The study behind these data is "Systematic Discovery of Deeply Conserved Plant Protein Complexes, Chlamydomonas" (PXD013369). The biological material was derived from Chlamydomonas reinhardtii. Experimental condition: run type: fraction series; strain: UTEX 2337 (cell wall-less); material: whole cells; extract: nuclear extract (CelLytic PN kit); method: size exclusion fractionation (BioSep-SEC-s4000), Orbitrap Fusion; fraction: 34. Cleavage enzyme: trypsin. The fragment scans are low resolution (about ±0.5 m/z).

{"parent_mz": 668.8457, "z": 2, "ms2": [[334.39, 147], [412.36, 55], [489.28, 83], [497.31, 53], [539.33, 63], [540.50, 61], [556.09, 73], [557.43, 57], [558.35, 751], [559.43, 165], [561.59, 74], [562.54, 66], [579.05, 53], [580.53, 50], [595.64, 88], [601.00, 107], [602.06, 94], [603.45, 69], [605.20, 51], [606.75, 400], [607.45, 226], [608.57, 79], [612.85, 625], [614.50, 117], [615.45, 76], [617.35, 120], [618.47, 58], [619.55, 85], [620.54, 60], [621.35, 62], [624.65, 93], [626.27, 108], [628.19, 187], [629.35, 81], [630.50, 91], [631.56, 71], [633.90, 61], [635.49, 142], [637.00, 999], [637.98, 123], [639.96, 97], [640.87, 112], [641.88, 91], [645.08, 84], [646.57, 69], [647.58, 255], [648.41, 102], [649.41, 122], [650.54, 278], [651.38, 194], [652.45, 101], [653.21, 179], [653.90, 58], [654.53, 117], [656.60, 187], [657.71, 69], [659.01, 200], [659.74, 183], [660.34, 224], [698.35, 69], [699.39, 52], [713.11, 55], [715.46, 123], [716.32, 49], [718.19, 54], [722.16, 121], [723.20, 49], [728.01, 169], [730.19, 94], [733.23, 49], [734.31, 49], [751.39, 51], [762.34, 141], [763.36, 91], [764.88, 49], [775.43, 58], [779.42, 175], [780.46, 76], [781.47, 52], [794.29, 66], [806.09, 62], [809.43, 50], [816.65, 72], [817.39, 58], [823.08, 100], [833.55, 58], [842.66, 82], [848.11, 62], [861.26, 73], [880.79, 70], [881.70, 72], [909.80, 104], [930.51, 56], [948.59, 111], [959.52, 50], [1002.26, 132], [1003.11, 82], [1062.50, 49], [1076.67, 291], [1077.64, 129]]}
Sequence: IM[+15.9949]GANYIPGEKK
P(correct): 90%
Could also be: none in contention
Modified residues: oxidation on M2
Theoretical neutral mass: 1335.6857 Da
Mass error: -6.6 ppm
Bonds covered: 4 of 11
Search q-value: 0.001
Protein: Elongation factor Tu, chloroplastic (CHLRE_12g516200v5, A8JHX9)
Residues: 413-424
Protein's organism: Chlamydomonas reinhardtii
Neutral mass: 1335.677 Da
Labelled peaks:
558.35 → y5
1076.67 → y10
659.74 → parent-H2O^2
779.42 → b7
559.43 → y5 isotope
762.34 → b7-NH3
1077.64 → y10 isotope
948.59 → y8
763.36 → b7-NH3 isotope
780.46 → b7 isotope
930.51 → y8-H2O
1062.50 → b10